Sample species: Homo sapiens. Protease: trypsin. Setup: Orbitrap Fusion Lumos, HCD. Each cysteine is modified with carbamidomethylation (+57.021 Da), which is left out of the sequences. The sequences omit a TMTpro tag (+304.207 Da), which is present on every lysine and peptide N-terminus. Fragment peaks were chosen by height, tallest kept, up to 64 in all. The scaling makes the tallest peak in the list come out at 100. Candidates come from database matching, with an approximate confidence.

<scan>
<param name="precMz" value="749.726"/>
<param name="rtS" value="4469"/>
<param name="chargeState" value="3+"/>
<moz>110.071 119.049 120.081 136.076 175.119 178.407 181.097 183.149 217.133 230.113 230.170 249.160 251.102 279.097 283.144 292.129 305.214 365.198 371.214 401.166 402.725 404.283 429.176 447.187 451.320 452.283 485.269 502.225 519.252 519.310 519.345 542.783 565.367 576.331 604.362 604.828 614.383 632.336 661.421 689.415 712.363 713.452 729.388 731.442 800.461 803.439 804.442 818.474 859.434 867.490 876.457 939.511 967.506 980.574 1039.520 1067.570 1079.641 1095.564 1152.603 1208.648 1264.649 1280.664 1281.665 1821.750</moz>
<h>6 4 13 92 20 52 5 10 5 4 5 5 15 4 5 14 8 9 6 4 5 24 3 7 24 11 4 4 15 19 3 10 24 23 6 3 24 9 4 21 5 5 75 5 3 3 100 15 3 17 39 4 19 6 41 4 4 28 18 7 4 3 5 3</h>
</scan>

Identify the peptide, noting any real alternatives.
VN[Deamidated]GIDYQLYFPITQDR
Confidence in the match: 0.99
Next best: none in contention

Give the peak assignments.
imm. F 120.081
imm. Y 136.076
y(1)+ 175.119
int TQ 230.113
int DY-CO 251.102
int DY 279.097
int YQ 292.129
intact tag 305.214
y(6)++ 365.198
int N[Deamidated]GID 401.166
b(1)+ 404.283
y(4)-NH3+ 502.225
y(4)+ 519.252
b(2)+ 519.310
b(3)+ 576.331
y(5)+ 632.336
a(4)+ 661.421
b(4)+ 689.415
y(6)-NH3+ 712.363
y(6)+ 729.388
b(5)+ 804.442
y(7)-NH3+ 859.434
y(7)+ 876.457
a(6)+ 939.511
b(6)+ 967.506
y(8)+ 1039.520
a(7)+ 1067.570
b(7)+ 1095.564
y(9)+ 1152.603
b(8)+ 1208.648
y(10)+ 1280.664
y(10)+ isotope 1281.665

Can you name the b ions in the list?
b1, b2, b3, b4, b5, b6, b7 and b8.

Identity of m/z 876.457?
m/z 876.457, ion y(7)+, the last 7 residues (FPITQDR), charge 1+.

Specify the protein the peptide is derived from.
Small ribosomal subunit protein uS9m (MRPS9, P82933), residues 295 to 310.

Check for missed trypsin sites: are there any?
There are none.